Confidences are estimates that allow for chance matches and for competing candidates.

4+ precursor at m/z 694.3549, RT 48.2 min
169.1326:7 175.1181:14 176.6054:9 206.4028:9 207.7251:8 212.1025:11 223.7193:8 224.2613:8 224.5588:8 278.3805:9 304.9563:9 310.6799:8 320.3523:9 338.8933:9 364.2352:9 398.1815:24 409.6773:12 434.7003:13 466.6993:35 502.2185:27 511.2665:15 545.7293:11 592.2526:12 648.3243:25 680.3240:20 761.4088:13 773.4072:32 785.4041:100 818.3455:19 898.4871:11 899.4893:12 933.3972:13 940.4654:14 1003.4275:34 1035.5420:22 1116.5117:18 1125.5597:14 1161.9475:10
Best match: [Delta:H(2)C(2)]-M[Oxidation]FRDPENALLPNWLHIPVGYHGR
Match probability: 0.35
Measured neutral mass: 2773.390 Da
Peak identities: 175.1181 -> y1, 785.4041 -> y7, 898.4871 -> y8, 1035.5420 -> y9, 773.4072 -> y13²⁺, 592.2526 -> b4, 818.3455 -> b6, 409.6773 -> b6²⁺, 466.6993 -> b7²⁺, 1003.4275 -> b8, 502.2185 -> b8²⁺, 1116.5117 -> b9, 212.1025 -> int PN, 364.2352 -> int LHI, 398.1815 -> int PNW, 511.2665 -> int LPNW, 648.3243 -> int PNWLH, 761.4088 -> int PNWLHI, 899.4893 -> y8+i

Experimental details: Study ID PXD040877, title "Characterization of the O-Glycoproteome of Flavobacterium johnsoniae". Material from Flavobacterium johnsoniae UW101 was analysed. Experimental condition: strain: UW101; extract: SDS-PAGE gel bands, trypsin digest. For digestion, trypsin was used. Instrument of acquisition: Orbitrap Fusion Lumos.